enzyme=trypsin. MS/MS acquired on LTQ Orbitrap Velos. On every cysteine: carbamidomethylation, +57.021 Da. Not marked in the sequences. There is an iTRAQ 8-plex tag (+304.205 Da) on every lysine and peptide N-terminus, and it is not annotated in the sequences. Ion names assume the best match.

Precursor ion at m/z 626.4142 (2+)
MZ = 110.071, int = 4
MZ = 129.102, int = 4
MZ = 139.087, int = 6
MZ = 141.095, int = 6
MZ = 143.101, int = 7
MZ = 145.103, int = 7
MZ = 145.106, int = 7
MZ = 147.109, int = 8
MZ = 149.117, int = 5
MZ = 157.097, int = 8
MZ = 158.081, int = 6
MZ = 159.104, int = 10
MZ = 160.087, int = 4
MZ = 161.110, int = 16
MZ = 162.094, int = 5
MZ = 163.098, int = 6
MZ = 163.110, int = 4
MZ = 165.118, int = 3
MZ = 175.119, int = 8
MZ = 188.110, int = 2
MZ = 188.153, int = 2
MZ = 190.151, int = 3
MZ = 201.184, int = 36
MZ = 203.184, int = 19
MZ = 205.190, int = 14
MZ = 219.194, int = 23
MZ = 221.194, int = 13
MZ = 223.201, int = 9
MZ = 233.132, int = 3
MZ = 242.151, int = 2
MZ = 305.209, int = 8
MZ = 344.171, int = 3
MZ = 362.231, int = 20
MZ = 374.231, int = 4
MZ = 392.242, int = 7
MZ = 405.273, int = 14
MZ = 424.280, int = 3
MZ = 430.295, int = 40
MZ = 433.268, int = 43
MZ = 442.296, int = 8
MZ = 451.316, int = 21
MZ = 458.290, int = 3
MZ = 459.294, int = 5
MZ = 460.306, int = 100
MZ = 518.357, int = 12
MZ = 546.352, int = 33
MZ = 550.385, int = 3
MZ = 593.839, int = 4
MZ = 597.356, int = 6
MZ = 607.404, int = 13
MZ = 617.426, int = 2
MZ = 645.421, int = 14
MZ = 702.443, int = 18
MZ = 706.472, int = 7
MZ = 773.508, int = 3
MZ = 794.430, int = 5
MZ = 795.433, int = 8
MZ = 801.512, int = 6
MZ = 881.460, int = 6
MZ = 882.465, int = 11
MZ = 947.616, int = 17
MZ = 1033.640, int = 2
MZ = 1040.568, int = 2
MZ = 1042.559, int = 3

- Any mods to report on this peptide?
  No, none.

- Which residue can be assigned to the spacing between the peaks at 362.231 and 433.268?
  Between the peaks lies a gap of 71.037, matching alanine (A), for which the residue mass is 71.037.

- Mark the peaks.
  b2 (433.268), b3 (546.352), y1 (451.316), b1 (362.231), b5 (702.443), a2 (405.273), b4 (645.421), y3 (607.404), a3 (518.357), cleaved tag (305.209), y4 (706.472), b6 (801.512), y2 (550.385), a4 (617.426)

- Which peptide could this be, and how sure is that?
  1. GAIVGVK 99%